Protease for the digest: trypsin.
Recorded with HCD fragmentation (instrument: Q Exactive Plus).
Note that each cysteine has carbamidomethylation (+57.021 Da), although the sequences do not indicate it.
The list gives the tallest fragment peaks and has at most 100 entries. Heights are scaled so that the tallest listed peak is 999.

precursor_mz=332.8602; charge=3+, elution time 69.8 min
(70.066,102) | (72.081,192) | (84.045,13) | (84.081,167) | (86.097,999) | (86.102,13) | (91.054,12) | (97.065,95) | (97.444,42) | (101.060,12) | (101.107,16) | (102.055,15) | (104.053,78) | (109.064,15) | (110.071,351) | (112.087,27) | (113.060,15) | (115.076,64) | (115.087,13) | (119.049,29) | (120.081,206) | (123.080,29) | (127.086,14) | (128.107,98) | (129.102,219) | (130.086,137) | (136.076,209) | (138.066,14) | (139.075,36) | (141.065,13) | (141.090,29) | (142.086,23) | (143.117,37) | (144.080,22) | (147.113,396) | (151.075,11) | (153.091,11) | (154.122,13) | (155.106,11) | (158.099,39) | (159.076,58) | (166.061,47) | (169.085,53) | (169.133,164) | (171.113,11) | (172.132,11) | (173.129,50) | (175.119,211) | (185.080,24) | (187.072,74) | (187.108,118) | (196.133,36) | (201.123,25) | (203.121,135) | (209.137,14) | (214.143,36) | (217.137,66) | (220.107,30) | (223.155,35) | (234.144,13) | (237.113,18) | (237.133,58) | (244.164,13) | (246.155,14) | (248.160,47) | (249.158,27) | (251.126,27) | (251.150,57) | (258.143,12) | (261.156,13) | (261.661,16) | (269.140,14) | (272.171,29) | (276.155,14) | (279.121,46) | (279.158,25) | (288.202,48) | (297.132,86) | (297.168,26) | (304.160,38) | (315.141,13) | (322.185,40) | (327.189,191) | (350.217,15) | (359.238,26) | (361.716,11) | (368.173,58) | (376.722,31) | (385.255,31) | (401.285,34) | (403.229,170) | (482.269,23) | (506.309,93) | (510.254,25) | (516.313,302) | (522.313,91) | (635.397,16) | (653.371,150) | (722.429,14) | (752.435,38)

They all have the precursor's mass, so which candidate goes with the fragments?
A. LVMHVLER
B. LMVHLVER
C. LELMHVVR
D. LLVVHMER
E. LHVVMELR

LMVHLVER, listed as B.

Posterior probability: 99%
Ion assignments: 86.097: immonium L/I, 110.071: immonium H, 516.313: y4, 175.119: y1, 72.081: immonium V, 327.189: y5^2+, 403.229: y3, 653.371: y5, 104.053: immonium M, 217.137: a2, 368.173: MVH internal, 752.435: y6, 304.160: y2, 376.722: y6^2+, 112.087: immonium R-17, 102.055: immonium E, 350.217: VHL internal, 84.045: immonium E-18